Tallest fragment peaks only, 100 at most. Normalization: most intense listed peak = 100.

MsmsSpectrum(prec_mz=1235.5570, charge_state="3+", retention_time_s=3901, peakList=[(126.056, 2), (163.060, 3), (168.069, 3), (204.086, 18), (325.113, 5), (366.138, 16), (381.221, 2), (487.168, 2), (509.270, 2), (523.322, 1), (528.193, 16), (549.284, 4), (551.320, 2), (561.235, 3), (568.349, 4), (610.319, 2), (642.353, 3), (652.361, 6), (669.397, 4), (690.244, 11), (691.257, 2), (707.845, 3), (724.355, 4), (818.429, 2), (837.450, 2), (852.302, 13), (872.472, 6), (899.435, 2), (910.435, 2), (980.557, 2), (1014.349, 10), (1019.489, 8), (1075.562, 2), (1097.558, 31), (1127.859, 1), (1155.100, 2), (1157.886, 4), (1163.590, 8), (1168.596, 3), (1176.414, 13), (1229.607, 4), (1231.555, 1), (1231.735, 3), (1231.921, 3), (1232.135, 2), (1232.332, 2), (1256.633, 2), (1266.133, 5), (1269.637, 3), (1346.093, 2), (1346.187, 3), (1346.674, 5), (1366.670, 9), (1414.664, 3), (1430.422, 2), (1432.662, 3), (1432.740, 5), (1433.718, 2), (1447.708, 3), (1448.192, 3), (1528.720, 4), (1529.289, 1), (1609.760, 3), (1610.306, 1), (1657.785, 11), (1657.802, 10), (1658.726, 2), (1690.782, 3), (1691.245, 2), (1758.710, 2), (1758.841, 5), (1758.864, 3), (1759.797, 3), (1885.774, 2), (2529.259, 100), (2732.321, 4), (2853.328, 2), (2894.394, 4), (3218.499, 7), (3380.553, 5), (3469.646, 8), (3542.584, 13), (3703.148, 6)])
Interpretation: VAVAN(HexNAc2Hex6)ITPGSM(ox)TAPYLNTQSFK 90%
Modifications: an N-glycan of composition HexNAc2Hex6 on N5 and oxidation on M11; Elemental formula: C155H250N28O73S; Monoisotopic mass: 3703.6432 Da; Precursor mass error: +1.6 ppm; Bond coverage: 9 of 21; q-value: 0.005; Order taken from the database: V1-I6, P8-M11, P14-Y15, Q19-K22
Peak annotations: 168.07: ox HexNAc-2H2O, 204.09: ox HexNAc, 366.14: ox HexHexNAc, 509.27: y4, 528.19: ox Hex2HexNAc, 549.28: y9²⁺, 551.32: b6-NH3, 561.24: internal-PGSM(ox)TA, 568.35: b6, 610.32: y5, 652.36: b7-NH3, 669.40: b7, 724.36: y6, 837.45: y7, 1019.49: Y4³⁺, 1097.56: y9, 1163.59: Y0²⁺, 1168.60: y10, 1229.61: b13, 1269.64: y11, 1366.67: Y2²⁺, 1447.71: Y3²⁺, 1528.72: Y4²⁺, 1609.76: Y5²⁺, 1657.79: y15, 1758.84: y16, 2529.26: Y1, 2732.32: Y2, 2894.39: Y3, 3218.50: Y5

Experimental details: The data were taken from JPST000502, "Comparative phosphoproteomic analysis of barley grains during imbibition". Experimental condition: organism: Hordeum vulgare; strain: Golden Promise; material: embryo; extract: phosphopeptide enrichment (HAMMOC, titania). Enzyme used for proteolysis: trypsin. The measurements were made on TripleTOF 5600.